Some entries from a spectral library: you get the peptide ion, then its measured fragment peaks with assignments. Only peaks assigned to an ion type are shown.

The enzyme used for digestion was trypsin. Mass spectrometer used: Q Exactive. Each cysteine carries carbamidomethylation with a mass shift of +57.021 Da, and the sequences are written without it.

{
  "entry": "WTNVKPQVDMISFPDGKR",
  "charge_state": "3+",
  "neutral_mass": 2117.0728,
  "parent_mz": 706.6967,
  "peaks": [[159.093, 0.641, "Imm-W"], [175.120, 0.244, "y1"], [186.125, 0.094, "int. GK"], [187.108, 0.091, "int. VD-28"], [200.140, 0.230, "int. QV-28"], [201.124, 0.084, "int. IS"], [215.104, 0.067, "int. VD"], [216.098, 0.061, "int. TN"], [228.137, 0.071, "int. QV"], [260.140, 0.077, "a2"], [286.662, 0.109, "y5(2+)"], [288.136, 0.115, "b2"], [360.238, 0.401, "y3"], [440.218, 0.064, "int. PQVD"], [526.273, 0.089, "b9-17(2+)"], [534.786, 0.249, "b9(2+)"], [572.318, 0.869, "y5"], [719.389, 0.314, "y6"], [745.387, 0.099, "y13(2+)"], [806.420, 1.000, "y7"], [809.429, 0.082, "y14(2+)"], [919.505, 0.344, "y8"], [1051.538, 0.107, "b9-17"], [1068.557, 0.102, "b9"], [1199.600, 0.284, "b10"], [1489.753, 0.196, "y13"]]
}
Match probability: 0.99

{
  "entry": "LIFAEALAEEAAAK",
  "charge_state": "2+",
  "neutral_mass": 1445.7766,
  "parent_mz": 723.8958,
  "peaks": [[102.055, 0.047, "Imm-E"], [120.081, 0.570, "Imm-F"], [129.103, 0.232, "y1-18"], [147.114, 0.100, "y1"], [191.119, 0.171, "int. FA-28"], [199.181, 1.000, "a2"], [201.088, 0.081, "int. AE"], [218.151, 0.081, "y2"], [219.114, 0.315, "int. FA"], [227.176, 0.532, "b2"], [272.125, 0.080, "int. AEA"], [289.188, 0.091, "y3"], [314.171, 0.063, "int. EAL"], [348.157, 0.149, "int. FAE"], [360.225, 0.082, "y4"], [374.244, 0.159, "b3"], [385.210, 0.056, "int. AEAL"], [419.193, 0.101, "int. FAEA"], [489.271, 0.104, "y5"], [618.308, 0.190, "y6"], [645.363, 0.054, "b6"], [689.351, 0.425, "y7"], [802.433, 0.356, "y8"], [873.471, 0.418, "y9"], [984.502, 0.033, "y10-18"], [1002.514, 0.326, "y10"], [1073.560, 0.315, "y11"], [1220.621, 0.635, "y12"]]
}
Match probability: 0.99